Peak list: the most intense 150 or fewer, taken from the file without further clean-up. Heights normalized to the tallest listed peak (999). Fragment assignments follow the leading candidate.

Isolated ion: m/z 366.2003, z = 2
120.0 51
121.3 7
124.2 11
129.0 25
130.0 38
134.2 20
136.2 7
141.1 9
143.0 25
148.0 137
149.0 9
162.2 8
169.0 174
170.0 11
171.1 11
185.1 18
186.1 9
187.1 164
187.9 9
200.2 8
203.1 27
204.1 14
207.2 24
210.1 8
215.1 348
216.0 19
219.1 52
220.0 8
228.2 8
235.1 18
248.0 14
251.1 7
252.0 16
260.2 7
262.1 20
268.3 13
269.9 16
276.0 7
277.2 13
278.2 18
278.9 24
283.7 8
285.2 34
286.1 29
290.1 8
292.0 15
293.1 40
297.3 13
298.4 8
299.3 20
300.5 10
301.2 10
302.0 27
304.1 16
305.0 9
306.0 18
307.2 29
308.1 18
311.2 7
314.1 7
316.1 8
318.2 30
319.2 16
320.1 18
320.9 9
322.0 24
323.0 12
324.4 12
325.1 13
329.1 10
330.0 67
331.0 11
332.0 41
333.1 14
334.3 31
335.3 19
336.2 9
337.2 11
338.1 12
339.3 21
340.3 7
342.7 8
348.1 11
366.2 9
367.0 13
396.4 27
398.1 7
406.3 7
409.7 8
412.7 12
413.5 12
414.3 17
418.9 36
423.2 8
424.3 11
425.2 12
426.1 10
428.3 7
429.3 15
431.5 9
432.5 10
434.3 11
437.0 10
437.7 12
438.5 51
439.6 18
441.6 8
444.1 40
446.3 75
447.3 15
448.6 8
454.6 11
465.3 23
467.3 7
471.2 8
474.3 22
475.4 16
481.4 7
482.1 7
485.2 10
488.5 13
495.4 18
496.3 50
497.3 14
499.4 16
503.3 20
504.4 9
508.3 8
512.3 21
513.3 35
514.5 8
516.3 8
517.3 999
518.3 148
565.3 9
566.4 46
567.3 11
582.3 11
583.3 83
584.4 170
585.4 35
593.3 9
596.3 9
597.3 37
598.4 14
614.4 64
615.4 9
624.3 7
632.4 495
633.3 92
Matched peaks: 148.0 [y1]; 187.1 [a2]; 215.1 [b2]; 219.1 [y2]; 318.2 [y3]; 446.3 [y4]; 447.3 [y4 isotope]; 496.3 [b5-17]; 497.3 [b5-17 isotope]; 513.3 [b5]; 514.5 [b5 isotope]; 517.3 [y5]; 518.3 [y5 isotope]; 566.4 [b6-18]; 567.3 [b6-18 isotope]; 584.4 [b6]; 585.4 [b6 isotope]; 614.4 [y6-18]; 615.4 [y6-18 isotope]; 632.4 [y6]; 633.3 [y6 isotope]
Match: VDAKVAE, probability 0.99
Mods: none
Monoisotopic mass: 730.3861 Da
Error: -0.1 ppm
Share of listed intensity explained: 57%
Backbone bonds with an ion: 6 of 6
Protein: Ribose-5-phosphate isomerase (rki1, Q9UTL3)
Protein's organism: Schizosaccharomyces pombe

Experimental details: The sample comes from Schizosaccharomyces pombe OY26. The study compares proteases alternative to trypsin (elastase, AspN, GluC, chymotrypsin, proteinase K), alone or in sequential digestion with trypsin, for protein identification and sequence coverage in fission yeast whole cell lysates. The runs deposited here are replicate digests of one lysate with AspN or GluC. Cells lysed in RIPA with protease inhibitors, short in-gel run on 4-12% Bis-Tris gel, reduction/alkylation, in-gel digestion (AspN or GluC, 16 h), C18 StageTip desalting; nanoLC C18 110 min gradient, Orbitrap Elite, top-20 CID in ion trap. Conditions of this sample: strain: oy26; material: whole cell lysate; extract: in-gel digest with GluC. For digestion, Glu-C was used. MS instrument: LTQ Orbitrap Elite | fragmentation: CID. Low-resolution MS/MS; allow 0.5 m/z on fragment masses.